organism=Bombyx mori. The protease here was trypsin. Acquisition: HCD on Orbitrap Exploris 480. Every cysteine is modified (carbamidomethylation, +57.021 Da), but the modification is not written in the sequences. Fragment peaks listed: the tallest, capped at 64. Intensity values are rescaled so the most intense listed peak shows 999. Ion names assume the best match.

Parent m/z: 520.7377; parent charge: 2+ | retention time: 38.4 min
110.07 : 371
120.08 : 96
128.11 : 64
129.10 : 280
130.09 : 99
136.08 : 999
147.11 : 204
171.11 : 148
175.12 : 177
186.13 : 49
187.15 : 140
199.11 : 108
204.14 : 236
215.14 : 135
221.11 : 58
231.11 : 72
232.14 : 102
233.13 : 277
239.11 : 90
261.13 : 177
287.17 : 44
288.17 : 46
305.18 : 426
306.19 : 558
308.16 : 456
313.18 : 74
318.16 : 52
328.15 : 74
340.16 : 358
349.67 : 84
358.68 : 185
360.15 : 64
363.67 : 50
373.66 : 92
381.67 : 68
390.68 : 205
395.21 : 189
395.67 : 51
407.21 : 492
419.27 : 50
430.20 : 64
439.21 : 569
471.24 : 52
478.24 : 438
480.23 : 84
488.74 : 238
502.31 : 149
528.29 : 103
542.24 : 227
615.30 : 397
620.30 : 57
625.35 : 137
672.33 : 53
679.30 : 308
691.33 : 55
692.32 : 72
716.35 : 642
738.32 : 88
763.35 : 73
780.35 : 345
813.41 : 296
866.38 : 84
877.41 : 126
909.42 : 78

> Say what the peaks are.
- y1 +R, 175.12
- y2 +G, 232.14
- y3 +Y, 395.21
- y4 +M[Oxidation], 542.24
- y5 +H, 679.30
- y5^2, 340.16
- y6 +T, 780.35
- y6^2, 390.68
- y7 +P, 877.41
- y7^2, 439.21
- b2 +YP, 261.13
- y4-CH4SO, 478.24
- y5-CH4SO, 615.30
- y5-CH4SO^2, 308.16
- y6-CH4SO, 716.35
- y6-CH4SO^2, 358.68
- y6-H2O^2, 381.67
- y7-CH4SO, 813.41
- y7-CH4SO^2, 407.21
- y7-H2O^2, 430.20
- a2, 233.13
- p-CH4SO^2, 488.74
- immonium H, 110.07
- immonium Y, 136.08

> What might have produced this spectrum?
YPTHM[Oxidation]YGR (high, 99%)